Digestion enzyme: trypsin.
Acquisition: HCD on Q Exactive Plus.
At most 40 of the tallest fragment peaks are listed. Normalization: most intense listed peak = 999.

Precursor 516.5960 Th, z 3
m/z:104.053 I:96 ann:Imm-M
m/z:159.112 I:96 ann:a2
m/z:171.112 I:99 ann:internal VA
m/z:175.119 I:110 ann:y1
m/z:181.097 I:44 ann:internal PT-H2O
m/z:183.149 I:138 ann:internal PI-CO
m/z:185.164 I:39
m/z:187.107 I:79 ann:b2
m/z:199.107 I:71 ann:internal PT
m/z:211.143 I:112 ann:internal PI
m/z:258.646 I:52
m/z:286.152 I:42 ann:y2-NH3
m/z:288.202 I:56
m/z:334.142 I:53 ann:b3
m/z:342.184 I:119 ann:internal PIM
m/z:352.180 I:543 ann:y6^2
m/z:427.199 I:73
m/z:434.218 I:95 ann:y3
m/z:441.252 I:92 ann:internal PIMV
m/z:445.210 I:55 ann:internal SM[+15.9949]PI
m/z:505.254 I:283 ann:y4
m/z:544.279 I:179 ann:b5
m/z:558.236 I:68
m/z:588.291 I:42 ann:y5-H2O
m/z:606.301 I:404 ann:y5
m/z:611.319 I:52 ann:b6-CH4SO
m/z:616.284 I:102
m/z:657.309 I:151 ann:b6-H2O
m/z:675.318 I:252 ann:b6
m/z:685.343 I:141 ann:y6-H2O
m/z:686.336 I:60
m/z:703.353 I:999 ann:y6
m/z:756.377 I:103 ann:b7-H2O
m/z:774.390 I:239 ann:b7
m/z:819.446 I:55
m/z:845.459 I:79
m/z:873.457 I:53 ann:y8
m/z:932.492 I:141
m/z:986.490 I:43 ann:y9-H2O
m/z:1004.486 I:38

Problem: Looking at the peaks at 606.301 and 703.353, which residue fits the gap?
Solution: Measured gap 97.052 versus residue mass 97.053: a match to proline (P).

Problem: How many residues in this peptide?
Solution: A total of 14 residues.

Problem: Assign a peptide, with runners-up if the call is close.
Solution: VSM[+15.9949]PIMVAPTAMQR
Probability correct: 0.98
Other possibilities: none

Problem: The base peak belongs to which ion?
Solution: Ion y6 is the peak at m/z 703.353: the last 6 residues (PTAMQR), charge 1+.

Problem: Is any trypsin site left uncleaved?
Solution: Missed cleavages: none.

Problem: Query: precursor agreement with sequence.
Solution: The theoretical m/z is 516.5963, which gives an error of -0.5 ppm.

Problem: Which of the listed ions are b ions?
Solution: b2, b3, b5, b6 and b7.